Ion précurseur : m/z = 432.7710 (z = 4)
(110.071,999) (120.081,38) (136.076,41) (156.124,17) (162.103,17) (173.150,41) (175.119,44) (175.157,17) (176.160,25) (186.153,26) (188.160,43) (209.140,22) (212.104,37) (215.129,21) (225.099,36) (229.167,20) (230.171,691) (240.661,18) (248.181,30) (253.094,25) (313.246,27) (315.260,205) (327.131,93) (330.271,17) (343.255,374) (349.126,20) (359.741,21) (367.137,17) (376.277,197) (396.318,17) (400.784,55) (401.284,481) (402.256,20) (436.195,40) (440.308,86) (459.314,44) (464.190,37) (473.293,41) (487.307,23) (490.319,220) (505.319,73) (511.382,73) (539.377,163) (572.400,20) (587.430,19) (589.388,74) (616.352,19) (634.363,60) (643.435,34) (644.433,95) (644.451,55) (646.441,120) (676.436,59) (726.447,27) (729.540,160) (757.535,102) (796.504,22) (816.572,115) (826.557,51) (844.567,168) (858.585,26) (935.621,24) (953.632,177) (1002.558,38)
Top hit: [TMT6plex]-K[TMT6plex]GISHLEEK[TMT6plex] (secure)
Modified residues: a TMT 6/10/11-plex tag on the N-terminus, a TMT 6/10/11-plex tag on K1 and a TMT 6/10/11-plex tag on K9
Precursor mass error: -0.1 ppm
Bonds covered: 7 of 8
Protein's organism: Homo sapiens
Measured neutral mass: 1727.055 Da
Stretches of unproven order: H5-L6
Fragment assignments: 376.277: y1, 505.319: y2, 634.363: y3, 587.430: b1, 644.451: b2, 757.535: b3, 844.567: b4, 487.307: y2-H2O, 616.352: y3-H2O, 826.557: b4-H2O, 729.540: a3, 816.572: a4, 110.071: H immonium, 230.171: whole tag

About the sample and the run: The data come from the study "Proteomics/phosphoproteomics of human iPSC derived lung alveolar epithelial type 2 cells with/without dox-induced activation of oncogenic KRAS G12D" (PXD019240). The sample was prepared from Homo sapiens. Conditions of this sample: strain: iPSC line with NKX2-1 GFP and SFTPC tdTomato reporters; material: iPSC-derived alveolar epithelial type 2 cells; genotype: doxycycline-inducible KRAS G12D in AAVS1; extract: whole proteome; tmt mix: doxycycline vs vehicle. Protease: trypsin. Spectra from Q Exactive HF-X. Where isotope peaks gave a fragment's charge, it was converted to its singly charged m/z.